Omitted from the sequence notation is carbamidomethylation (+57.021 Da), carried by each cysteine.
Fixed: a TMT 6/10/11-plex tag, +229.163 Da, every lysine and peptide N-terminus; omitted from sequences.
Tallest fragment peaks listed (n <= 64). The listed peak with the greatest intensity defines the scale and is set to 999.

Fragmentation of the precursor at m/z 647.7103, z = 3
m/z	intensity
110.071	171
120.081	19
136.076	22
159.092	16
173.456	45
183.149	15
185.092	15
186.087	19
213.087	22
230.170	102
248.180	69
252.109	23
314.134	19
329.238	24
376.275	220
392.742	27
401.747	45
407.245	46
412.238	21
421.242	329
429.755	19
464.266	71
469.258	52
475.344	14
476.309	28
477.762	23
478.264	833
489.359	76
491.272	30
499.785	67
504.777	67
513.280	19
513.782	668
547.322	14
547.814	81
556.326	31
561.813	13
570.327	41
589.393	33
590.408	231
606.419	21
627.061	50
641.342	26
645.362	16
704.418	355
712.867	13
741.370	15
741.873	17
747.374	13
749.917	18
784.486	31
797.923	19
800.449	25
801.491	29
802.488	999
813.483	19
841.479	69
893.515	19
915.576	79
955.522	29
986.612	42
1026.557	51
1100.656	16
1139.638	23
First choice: VFLDHNALPDTLK (very high)
Modifications: only the fixed ones
Calculated monoisotopic mass: 1940.1137 Da
Precursor mass error: -2.4 ppm
Bonds covered: 11 of 12
Taxon: Homo sapiens
Order not fixed by the main ion series: P9-D10
Peak annotations: 802.488 y(5); 478.264 b(6)^2; 513.782 b(7)^2; 704.418 b(4); 421.242 b(5)^2; 590.408 y(3); 376.275 y(1); 110.071 immonium H; 230.170 tag ion; 915.576 y(6); 489.359 y(2); 841.479 b(5); 504.777 b(7)-18^2; 469.258 b(6)-18^2; 1026.557 b(7); 401.747 y(5)^2; 986.612 y(7); 570.327 b(8)^2; 589.393 b(3); 784.486 y(5)-18; 955.522 b(6); 476.309 b(2); 392.742 y(5)-18^2; 329.238 b(1); 252.109 int(HN); 1139.638 b(8); 213.087 int(PD); 412.238 b(5)-18^2; 314.134 int(PDT); 186.087 int(NA); 120.081 immonium F; 813.483 a(5); 1100.656 y(8); 185.092 int(PD-28); 561.813 b(8)-17^2

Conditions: The specimen is from Homo sapiens. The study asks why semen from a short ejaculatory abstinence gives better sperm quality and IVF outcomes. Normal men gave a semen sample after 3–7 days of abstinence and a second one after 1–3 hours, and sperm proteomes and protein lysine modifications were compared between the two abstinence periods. The sample: material: sperm from semen; clinical group: normal. The digest was prepared with trypsin. Instrument: Orbitrap Fusion, HCD.